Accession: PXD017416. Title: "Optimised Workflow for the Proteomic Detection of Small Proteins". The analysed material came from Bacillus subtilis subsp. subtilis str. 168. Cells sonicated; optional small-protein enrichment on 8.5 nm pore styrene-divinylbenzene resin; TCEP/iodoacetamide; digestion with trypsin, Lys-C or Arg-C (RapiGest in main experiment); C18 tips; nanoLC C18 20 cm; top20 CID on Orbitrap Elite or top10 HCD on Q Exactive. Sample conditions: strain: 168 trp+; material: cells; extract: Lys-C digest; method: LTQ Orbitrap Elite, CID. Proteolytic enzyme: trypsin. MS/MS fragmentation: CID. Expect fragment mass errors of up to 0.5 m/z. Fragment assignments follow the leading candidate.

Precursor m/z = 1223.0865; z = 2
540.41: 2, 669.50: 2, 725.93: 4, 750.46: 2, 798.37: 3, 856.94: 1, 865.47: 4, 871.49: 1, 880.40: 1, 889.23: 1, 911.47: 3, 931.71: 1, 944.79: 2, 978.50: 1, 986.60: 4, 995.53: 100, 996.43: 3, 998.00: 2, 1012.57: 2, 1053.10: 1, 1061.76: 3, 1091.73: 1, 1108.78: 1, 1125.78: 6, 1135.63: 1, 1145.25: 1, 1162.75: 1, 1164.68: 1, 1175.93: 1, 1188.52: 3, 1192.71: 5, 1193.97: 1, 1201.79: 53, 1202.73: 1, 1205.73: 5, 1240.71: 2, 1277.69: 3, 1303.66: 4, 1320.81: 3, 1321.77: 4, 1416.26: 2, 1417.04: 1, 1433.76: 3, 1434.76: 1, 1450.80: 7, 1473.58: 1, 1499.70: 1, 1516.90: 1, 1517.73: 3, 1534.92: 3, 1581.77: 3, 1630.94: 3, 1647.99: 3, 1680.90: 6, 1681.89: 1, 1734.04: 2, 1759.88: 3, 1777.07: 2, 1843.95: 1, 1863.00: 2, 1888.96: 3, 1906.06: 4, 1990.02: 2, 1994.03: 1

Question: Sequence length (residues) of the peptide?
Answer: Number of residues: 20.

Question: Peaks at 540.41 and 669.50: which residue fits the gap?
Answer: Observed 129.09, residue mass 129.04, matched to glutamate (E).

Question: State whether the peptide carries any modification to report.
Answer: Yes. Reportable: carbamylation on the N-terminus.

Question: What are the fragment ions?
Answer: y4 = 540.41 | y5 +E = 669.50 | y6 +E = 798.37 | y7 +L = 911.47 | y9 +LT = 1125.78 | y10 +D = 1240.71 | y16 = 1990.02 | y16 2+ = 995.53 | b10 = 1205.73 | b11 +D = 1320.81 | b12 +L = 1433.76 | b13 +T = 1534.92 | b14 +L = 1647.99 | b15 +E = 1777.07 | b16 +E = 1906.06 | y16-H2O 2+ = 986.60 | b11-NH3 = 1303.66 | b13-NH3 = 1517.73 | b14-NH3 = 1630.94 | b15-NH3 = 1759.88 | b16-NH3 = 1888.96 | b12 M+1 = 1434.76

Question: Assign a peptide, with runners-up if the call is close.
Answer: (carb)-LALDPSMYRDDLTLEEMVYK, probable, 85%

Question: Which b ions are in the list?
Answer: b10, b11, b12, b13, b14, b15 and b16.

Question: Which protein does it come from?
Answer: Protein IolH (iolH, P42418), residues 3 to 22.

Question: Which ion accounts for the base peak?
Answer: That's y16 2+ at m/z 995.53, in other words the last 16 residues (PSMYRDDLTLEEMVYK), charge 2+.